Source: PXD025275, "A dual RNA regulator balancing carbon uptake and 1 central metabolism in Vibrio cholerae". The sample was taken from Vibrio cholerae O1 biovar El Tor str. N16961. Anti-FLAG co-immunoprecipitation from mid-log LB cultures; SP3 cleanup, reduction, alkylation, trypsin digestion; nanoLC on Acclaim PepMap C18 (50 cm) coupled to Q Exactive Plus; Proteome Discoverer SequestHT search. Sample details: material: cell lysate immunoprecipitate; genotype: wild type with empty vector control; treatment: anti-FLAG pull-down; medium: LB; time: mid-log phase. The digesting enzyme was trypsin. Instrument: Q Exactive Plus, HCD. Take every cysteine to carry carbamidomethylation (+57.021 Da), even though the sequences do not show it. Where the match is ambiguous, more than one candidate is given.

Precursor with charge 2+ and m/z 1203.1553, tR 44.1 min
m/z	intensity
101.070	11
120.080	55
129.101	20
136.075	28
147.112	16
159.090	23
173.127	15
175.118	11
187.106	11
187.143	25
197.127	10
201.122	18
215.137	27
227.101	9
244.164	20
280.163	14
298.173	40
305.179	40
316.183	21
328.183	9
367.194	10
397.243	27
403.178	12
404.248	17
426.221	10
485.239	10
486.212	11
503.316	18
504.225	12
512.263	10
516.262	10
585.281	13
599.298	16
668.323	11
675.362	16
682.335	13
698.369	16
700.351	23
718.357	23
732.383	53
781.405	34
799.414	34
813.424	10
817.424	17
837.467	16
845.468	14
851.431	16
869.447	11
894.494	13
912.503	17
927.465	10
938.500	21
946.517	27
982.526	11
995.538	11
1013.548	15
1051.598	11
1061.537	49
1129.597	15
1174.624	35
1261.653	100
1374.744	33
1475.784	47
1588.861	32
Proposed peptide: TITVSTDVLTLSIDTLGGDVVSAK, 60% / TITVTSDVLTLSIDTLGGDVVSAK, 40%
Fragment ions under the best match: 129.101 [y1-H2O]; 147.112 [y1]; 187.106 [VS internal]; 187.143 [a2]; 197.127 [b2-H2O]; 201.122 [y2-NH3]; 215.137 [b2]; 298.173 [b3-H2O]; 305.179 [y3]; 316.183 [b3]; 328.183 [DVL internal]; 397.243 [b4-H2O]; 403.178 [VSTD internal]; 404.248 [y4]; 503.316 [y5]; 675.362 [y7]; 700.351 [b7-H2O]; 718.357 [b7]; 732.383 [y8]; 799.414 [b8-H2O]; 817.424 [b8]; 845.468 [y9]; 912.503 [b9-H2O]; 946.517 [y10]; 1013.548 [b10-H2O]; 1061.537 [y11]; 1174.624 [y12]; 1261.653 [y13]; 1374.744 [y14]; 1475.784 [y15]; 1588.861 [y16]